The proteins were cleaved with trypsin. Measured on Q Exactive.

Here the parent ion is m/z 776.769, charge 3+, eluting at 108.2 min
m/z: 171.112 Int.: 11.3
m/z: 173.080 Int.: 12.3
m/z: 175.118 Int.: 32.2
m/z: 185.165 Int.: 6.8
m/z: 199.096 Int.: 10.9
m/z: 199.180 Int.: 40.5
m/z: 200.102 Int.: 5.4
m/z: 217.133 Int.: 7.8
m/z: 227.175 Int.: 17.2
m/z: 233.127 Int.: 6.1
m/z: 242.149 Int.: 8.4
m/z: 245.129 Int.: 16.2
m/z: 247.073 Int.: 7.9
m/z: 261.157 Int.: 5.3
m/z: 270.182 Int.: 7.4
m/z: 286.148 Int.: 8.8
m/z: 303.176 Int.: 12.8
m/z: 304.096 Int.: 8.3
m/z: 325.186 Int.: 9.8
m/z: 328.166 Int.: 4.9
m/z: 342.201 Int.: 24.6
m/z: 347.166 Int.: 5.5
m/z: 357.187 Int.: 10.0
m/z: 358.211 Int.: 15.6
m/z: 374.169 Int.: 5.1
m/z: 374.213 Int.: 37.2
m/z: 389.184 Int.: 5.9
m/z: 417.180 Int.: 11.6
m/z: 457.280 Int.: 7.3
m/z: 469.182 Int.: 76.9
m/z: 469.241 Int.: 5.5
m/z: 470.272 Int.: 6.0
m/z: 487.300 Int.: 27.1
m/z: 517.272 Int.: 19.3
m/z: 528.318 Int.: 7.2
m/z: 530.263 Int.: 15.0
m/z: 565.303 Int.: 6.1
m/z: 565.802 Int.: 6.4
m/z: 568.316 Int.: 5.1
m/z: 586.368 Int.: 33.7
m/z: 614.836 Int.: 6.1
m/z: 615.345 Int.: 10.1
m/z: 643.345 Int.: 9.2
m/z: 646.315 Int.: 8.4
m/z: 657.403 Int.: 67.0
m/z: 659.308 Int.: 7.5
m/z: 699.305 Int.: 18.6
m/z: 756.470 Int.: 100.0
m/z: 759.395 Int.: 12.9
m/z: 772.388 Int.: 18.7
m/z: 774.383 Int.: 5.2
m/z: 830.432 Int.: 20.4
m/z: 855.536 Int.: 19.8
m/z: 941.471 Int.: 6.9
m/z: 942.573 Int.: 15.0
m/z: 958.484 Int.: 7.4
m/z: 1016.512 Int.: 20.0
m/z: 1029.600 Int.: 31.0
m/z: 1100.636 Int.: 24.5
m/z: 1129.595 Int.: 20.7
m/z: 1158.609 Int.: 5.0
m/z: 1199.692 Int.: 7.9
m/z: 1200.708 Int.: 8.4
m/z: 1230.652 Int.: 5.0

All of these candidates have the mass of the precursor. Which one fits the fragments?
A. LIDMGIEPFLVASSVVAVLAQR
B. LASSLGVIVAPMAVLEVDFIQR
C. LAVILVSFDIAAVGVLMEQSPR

(A)
In terms of matched b and y ions, the counts are 18 for A, 2 for B and 3 for C.

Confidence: secure
Peak labels:
- y1 +R, 175.118
- y2 +Q, 303.176
- y3 +A, 374.213
- y4 +L, 487.300
- y5 +V, 586.368
- y6 +A, 657.403
- y7 +V, 756.470
- y8 +V, 855.536
- y9 +S, 942.573
- y10 +S, 1029.600
- y11 +A, 1100.636
- b2 +LI, 227.175
- b3 +D, 342.201
- b5 +MG, 530.263
- b6 +I, 643.345
- b7 +E, 772.388
- b9 +PF, 1016.512
- b10 +L, 1129.595
- y2-NH3, 286.148
- y3-NH3, 357.187
- y4-NH3, 470.272
- a2, 199.180
- internal GI, 171.112
- internal AQ, 200.102
- internal PF-CO, 217.133
- internal PF, 245.129
- internal DM, 247.073
- internal FL, 261.157
- internal VVA, 270.182
- internal DMG, 304.096
- internal PFL, 358.211
- internal EPF, 374.169
- internal IDMG, 417.180
- internal PFLV, 457.280
- internal PFLVA, 528.318
- internal PFLVAS, 615.345